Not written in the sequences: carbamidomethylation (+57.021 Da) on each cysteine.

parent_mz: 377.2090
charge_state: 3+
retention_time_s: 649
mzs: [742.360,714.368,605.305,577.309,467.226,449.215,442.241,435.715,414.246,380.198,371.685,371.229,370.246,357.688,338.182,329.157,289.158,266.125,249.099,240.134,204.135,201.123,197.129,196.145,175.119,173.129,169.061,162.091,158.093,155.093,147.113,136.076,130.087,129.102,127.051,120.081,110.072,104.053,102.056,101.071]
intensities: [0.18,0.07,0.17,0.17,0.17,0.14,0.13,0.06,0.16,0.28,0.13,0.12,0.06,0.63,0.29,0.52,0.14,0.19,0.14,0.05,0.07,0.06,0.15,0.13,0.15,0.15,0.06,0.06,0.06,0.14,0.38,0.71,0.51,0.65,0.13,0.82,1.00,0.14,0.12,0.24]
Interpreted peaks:
y1 147.113
b3 329.157
b4 442.241
b5 605.305
b6 742.360
b6++ 371.685
b7++ 435.715
y1-H2O 129.102
y1-NH3 130.087
y3-H2O 370.246
y3-NH3 371.229
a4 414.246
a5 577.309
a6 714.368
HQ internal 266.125
imm(Q) 101.071
imm(H) 110.072
imm(Y) 136.076
Suggested sequence: GDRIYHQLK (very strong, 99%)
PTMs: none | Molecular formula: C50H80N16O14 | Theoretical neutral mass: 1128.6040 Da | Error: +1.0 ppm | Intensity explained: 57% | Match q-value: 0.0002 | Protein match: Valine--tRNA ligase (Vars1, Q9Z1Q9) | Organism: Mus musculus | Neutral mass: 1128.605 Da

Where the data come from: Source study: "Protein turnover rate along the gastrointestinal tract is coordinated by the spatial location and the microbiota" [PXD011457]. The analysed material came from Mus musculus. Proteolysis was carried out with trypsin. Spectra were acquired by HCD fragmentation.